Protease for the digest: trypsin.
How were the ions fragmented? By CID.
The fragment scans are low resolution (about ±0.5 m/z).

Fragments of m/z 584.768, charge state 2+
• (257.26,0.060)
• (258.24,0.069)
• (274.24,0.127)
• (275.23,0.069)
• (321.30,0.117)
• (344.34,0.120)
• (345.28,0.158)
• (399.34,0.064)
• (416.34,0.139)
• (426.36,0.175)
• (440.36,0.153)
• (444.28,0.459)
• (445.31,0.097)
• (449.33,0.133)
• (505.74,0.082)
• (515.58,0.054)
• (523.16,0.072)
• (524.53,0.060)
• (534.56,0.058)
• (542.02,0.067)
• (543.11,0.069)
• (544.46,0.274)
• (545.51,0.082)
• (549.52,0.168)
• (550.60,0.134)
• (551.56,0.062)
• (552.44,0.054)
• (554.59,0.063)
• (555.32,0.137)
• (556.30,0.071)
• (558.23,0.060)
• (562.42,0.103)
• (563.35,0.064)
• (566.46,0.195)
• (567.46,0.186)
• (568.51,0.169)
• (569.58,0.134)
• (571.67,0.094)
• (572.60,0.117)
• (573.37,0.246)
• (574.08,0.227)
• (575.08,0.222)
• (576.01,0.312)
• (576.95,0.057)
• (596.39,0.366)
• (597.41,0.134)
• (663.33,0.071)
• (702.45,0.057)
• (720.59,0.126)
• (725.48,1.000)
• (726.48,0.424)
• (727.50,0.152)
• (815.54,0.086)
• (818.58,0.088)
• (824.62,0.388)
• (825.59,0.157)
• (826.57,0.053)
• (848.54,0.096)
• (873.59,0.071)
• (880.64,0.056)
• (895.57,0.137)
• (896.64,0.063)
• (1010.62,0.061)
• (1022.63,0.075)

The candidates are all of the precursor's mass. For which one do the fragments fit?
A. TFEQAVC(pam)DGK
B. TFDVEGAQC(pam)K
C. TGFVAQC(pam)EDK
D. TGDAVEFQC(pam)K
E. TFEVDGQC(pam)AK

TGDAVEFQC(pam)K (D).

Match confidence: 0.90
Ions assigned: b3 (274.24) | y2 (321.30) | b4 (345.28) | a5 (416.34) | b5-H2O (426.36) | b5 (444.28) | b5 13C (445.31) | y3 (449.33) | y9²⁺ (534.56) | b6-H2O (555.32) | b6 (573.37) | precursor-H2O²⁺ (576.01) | y4 (596.39) | y4 13C (597.41) | b7-H2O (702.45) | y5 (725.48) | y5 13C (726.48) | y6 (824.62) | y6 13C (825.59) | b8 (848.54) | y7 (895.57) | y7 13C (896.64) | y8 (1010.62) | b9 (1022.63)